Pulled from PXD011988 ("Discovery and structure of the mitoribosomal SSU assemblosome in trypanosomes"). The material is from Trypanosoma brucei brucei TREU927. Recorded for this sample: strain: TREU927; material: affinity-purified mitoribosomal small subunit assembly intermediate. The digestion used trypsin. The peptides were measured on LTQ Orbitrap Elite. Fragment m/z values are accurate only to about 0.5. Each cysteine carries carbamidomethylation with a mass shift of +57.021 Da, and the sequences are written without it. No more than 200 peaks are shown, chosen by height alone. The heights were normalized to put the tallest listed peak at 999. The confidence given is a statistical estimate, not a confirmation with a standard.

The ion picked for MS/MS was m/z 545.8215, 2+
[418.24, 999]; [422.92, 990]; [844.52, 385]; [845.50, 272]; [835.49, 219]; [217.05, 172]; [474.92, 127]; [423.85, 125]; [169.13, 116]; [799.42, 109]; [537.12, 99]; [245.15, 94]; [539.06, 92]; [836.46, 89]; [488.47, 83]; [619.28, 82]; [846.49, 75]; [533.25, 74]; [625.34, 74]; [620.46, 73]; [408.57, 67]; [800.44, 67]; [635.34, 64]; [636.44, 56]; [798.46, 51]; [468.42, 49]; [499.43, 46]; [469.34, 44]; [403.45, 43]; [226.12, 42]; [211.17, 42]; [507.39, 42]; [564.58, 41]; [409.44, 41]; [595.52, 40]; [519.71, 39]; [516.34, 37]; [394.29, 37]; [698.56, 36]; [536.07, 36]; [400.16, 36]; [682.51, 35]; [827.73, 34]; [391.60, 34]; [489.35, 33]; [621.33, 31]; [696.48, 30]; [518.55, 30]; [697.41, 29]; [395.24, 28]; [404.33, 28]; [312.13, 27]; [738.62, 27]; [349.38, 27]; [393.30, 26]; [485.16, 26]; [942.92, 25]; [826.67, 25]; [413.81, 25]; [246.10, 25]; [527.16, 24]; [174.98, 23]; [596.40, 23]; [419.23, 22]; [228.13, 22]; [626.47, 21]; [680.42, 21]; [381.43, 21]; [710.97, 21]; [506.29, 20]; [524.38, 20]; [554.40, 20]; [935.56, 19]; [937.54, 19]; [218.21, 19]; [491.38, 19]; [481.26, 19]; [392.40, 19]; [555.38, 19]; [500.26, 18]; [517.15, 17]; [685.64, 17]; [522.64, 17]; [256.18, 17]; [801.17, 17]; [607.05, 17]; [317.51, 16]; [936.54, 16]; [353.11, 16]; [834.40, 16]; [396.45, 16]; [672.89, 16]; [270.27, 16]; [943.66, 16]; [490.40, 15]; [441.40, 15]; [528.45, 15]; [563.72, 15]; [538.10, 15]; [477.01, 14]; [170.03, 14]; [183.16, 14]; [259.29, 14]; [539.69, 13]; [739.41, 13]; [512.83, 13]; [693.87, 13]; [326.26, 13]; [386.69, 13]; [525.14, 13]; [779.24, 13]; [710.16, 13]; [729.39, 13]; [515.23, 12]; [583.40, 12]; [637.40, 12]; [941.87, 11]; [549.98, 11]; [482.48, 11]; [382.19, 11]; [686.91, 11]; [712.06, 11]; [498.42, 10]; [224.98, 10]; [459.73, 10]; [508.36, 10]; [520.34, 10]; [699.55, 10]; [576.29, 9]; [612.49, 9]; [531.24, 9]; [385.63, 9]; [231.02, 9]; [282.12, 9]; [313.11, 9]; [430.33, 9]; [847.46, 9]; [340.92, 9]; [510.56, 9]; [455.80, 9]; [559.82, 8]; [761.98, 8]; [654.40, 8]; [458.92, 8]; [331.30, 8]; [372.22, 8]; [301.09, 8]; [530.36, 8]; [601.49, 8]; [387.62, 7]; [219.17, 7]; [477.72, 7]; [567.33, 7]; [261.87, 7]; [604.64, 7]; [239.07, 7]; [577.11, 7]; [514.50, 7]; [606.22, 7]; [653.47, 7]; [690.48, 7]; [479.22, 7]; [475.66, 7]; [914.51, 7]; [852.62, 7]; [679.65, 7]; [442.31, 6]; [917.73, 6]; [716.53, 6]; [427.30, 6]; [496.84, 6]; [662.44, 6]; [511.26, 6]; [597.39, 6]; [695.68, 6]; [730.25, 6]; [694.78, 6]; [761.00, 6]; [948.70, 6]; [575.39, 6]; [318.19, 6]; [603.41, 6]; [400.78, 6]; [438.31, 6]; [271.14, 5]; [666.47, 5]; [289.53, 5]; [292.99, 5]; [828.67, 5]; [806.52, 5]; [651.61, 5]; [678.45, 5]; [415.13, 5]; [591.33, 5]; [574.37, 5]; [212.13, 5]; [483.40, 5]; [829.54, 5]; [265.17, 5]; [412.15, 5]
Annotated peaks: y1 +R (174.98) | y2 +H (312.13) | y5 +ALE (625.34) | y7 +PL (835.49) | y7^2 (418.24) | y8^2 +I (474.92) | a3 (228.13) | y5 isotope (626.47) | y7 isotope (836.46)
Match: AAIPLALEHR, 0.99
Calculated monoisotopic mass: 1089.6295 Da; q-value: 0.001; Protein: ATP-dependent RNA helicase (Tb10.6k15.3650, Q38AQ5); Protein positions: 47-56; Taxon: Trypanosoma brucei; Precursor neutral mass: 1089.628 Da; Residues whose order the peaks leave open: P4-L5, A6-E8